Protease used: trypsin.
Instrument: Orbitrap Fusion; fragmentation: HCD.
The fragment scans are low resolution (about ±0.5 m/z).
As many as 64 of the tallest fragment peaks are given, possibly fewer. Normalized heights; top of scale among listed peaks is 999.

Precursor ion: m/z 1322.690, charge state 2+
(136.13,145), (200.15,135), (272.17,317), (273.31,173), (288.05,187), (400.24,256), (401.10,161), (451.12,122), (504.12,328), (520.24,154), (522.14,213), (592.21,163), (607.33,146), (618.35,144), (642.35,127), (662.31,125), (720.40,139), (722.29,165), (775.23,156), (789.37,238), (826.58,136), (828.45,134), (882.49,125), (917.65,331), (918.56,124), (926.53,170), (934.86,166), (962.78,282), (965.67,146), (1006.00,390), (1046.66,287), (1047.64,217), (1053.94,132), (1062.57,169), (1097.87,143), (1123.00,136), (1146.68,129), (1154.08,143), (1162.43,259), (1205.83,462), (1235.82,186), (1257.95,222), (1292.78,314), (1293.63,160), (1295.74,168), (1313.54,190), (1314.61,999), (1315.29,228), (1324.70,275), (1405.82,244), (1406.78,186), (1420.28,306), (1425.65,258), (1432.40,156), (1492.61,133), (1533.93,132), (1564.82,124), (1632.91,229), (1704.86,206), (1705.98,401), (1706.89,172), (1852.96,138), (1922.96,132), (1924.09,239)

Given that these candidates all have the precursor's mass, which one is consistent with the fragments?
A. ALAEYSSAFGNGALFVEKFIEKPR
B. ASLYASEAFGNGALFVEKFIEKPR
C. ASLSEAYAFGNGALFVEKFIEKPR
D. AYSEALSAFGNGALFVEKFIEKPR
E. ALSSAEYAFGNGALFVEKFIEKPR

Choose D, AYSEALSAFGNGALFVEKFIEKPR. b and y ions that find a matching peak: 16 for A, 15 for B, 15 for C, 22 for D and 15 for E.

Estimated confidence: firm
Peak annotations:
272.17: y2
400.24: y3
642.35: y5
789.37: y6
917.65: y7
1046.66: y8
1292.78: y10
1405.82: y11
1533.93: y13
1704.86: y15
926.53: y16++
1922.96: y17
1006.00: y18++
1097.87: y20++
1162.43: y21++
1205.83: y22++
451.12: b4
522.14: b5
722.29: b7
1235.82: b23++
504.12: b5-H2O
775.23: b8-H2O
607.33: a6
1313.54: p-H2O++
1314.61: p-NH3++
136.13: imm(Y)
918.56: y7 iso1
1047.64: y8 iso1
1293.63: y10 iso1
1406.78: y11 iso1